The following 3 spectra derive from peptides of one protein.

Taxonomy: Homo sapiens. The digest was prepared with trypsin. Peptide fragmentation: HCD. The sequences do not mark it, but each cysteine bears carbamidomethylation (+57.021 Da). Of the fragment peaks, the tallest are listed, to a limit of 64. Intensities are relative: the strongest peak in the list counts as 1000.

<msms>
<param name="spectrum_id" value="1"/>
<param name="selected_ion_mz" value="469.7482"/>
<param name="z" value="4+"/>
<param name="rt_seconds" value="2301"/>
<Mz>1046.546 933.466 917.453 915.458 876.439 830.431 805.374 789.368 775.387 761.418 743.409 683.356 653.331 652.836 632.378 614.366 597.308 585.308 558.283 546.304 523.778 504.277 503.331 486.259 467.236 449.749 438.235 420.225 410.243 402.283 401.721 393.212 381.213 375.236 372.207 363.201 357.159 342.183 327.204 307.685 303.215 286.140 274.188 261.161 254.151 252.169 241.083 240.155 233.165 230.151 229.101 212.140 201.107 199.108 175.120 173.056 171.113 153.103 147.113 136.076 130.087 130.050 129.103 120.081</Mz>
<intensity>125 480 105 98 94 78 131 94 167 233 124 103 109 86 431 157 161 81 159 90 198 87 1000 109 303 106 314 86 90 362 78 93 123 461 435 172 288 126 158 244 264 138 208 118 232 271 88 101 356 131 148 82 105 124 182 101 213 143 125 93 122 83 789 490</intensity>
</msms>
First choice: PTKPMQFLGDEETVRK
Assignment confidence: firm, 99%
Also possible: none
Peak labels:
120.081 imm(F)
129.103 y1-H2O
130.087 y1-NH3
147.113 y1
171.113 a2
173.056 int(GD)
199.108 b2
201.107 int(PM-CO)
212.140 int(TK-H2O)
229.101 int(PM)
230.151 int(TK)
233.165 int(FL-CO)
252.169 y4(2+)
261.161 int(FL)
286.140 int(LGD)
303.215 y2
307.685 y5-H2O(2+)
327.204 b3
342.183 b6(2+)
357.159 int(PMQ)
372.207 y6-H2O(2+)
381.213 y6(2+)
402.283 y3
420.225 y14(4+)
467.236 y8(2+)
503.331 y4
523.778 y9(2+)
558.283 b10(2+)
597.308 y10(2+)
614.366 y5-H2O
632.378 y5
652.836 y11-NH3(2+)
653.331 y11-NH3(2+) 13C
683.356 b6
743.409 y6-H2O
761.418 y6
775.387 y13(2+)
830.431 b7
876.439 y7
915.458 y8-H2O
933.466 y8
1046.546 y9

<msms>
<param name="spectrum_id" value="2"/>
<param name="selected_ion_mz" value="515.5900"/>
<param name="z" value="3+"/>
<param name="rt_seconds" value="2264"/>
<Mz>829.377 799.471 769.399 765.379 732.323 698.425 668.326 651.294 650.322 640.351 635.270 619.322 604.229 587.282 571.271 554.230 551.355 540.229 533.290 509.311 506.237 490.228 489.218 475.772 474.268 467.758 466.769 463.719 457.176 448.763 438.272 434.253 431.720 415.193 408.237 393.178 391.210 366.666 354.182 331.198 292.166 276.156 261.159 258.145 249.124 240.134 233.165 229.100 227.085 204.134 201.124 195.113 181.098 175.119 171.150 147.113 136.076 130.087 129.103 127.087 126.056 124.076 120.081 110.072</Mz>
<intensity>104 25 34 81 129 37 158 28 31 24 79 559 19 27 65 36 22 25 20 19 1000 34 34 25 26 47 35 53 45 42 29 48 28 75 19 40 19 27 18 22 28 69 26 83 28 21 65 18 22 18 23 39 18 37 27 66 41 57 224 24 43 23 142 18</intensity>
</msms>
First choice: RSFDIPPPPM(+15.99)DEK
Assignment confidence: good, 90%
Also possible: none
Peak labels:
120.081 imm(F)
129.103 y1-H2O
130.087 y1-NH3
147.113 y1
195.113 int(PP)
258.145 y2-H2O
276.156 y2
292.166 int(PPP)
366.666 y6(2+)
391.210 b3
415.193 y7(2+)
431.720 y8-CH4SO(2+)
457.176 int(PPM(+15.99)D)
463.719 y8(2+)
506.237 b4
554.230 int(PPPM(+15.99)D)
571.271 y5-CH4SO
619.322 b5
635.270 y5
668.326 y6-CH4SO
732.323 y6
765.379 y7-CH4SO
829.377 y7

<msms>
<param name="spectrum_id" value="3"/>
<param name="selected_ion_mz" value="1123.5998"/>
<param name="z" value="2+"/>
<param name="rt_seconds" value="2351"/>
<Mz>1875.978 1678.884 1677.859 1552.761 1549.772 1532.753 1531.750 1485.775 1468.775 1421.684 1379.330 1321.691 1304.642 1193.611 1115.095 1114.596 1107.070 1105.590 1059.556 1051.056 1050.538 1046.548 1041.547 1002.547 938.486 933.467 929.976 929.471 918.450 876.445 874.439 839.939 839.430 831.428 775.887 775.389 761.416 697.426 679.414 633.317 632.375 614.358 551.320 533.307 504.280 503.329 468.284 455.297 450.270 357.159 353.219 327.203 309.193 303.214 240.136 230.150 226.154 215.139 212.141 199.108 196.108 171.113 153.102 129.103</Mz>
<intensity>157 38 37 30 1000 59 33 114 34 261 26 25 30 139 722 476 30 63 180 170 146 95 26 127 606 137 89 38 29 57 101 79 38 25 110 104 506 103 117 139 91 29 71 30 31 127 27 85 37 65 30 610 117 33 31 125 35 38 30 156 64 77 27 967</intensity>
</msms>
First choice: ELKPTKPMQFLGDEETVRK
Assignment confidence: firm, 99%
Also possible: none
Peak labels:
129.103 y1-H2O
171.113 int(LG)
199.108 int(PT)
212.141 int(TK-H2O)
215.139 a2
226.154 int(KP)
230.150 int(TK)
303.214 y2
309.193 int(KPT-H2O)
327.203 int(KPT)
353.219 b3-H2O
357.159 int(PMQ)
450.270 b4-H2O
455.297 int(KPTK)
468.284 b4
503.329 y4
551.320 b5-H2O
614.358 y5-H2O
632.375 y5
679.414 b6-H2O
697.426 b6
761.416 y6
775.389 y13(2+)
775.887 y13(2+) 13C
839.430 y14(2+)
876.445 y7
929.471 y16-H2O(2+)
929.976 y16-NH3(2+)
933.467 y8
938.486 y16(2+)
1002.547 y17(2+)
1041.547 b18-H2O(2+)
1046.548 y9
1050.538 b18(2+)
1114.596 p-H2O(2+)
1115.095 p-NH3(2+)
1193.611 y10
1304.642 y11-NH3
1321.691 y11
1468.775 b13-NH3
1485.775 b13
1531.750 y13-H2O
1532.753 y13-NH3
1549.772 y13
1677.859 y14
1875.978 y16

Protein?
Phosphoglycerate mutase 2 (PGAM2, P15259).

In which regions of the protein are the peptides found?
RSFDIPPPPMDEK (117-129), ELKPTKPMQFLGDEETVRK (223-241), PTKPMQFLGDEETVRK (226-241).

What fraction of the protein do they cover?
32 of 253 residues (13%).